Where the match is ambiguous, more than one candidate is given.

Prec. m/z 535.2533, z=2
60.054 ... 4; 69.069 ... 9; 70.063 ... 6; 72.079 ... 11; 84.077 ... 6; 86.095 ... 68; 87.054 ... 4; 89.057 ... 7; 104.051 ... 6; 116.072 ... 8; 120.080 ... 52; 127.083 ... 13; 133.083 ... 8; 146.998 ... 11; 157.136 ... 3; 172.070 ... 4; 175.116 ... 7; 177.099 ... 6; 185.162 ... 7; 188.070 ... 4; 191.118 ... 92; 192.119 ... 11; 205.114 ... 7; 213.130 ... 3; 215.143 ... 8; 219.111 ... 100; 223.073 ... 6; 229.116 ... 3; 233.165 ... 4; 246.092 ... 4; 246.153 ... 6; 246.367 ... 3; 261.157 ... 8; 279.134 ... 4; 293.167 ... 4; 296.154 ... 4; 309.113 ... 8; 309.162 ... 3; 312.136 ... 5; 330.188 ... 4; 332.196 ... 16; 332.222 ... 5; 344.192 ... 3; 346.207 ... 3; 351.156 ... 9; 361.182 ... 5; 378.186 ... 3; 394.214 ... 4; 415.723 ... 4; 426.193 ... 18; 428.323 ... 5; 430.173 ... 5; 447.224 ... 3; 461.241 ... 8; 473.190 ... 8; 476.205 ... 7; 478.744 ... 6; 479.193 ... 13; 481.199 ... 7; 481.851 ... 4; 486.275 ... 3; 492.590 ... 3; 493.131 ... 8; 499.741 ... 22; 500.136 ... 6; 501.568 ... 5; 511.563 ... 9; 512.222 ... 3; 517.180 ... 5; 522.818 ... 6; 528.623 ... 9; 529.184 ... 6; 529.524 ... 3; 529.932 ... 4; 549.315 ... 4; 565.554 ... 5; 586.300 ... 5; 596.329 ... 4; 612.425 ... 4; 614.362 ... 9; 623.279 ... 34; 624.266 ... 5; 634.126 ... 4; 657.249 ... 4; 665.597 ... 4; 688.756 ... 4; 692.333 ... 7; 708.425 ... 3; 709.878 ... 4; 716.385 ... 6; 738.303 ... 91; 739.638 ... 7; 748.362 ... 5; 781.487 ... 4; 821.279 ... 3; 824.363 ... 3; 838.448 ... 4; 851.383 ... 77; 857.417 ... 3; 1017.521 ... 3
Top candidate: AFIDFDDAR, high, 99%
Error: +4.1 ppm
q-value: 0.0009
Termini: one end was not made by the enzyme
Residues the ladder does not order: none
Fragment matches: 86.095: immonium L/I; 120.080: immonium F; 175.116: y1; 191.118: a2; 219.111: b2; 229.116: int. ID; 233.165: int. FI-CO; 246.153: y2; 261.157: int. FI; 312.136: y5++; 332.196: b3; 361.182: y3; 426.193: y7++; 447.224: b4; 476.205: y4; 499.741: y8++; 623.279: y5; 738.303: y6; 851.383: y7

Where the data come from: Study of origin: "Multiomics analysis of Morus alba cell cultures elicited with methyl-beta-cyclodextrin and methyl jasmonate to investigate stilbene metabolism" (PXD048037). Biological source: Morus alba. The digestion used trypsin. Mass spectrometer 6550 iFunnel Q-TOF LC/MS, fragmentation CID.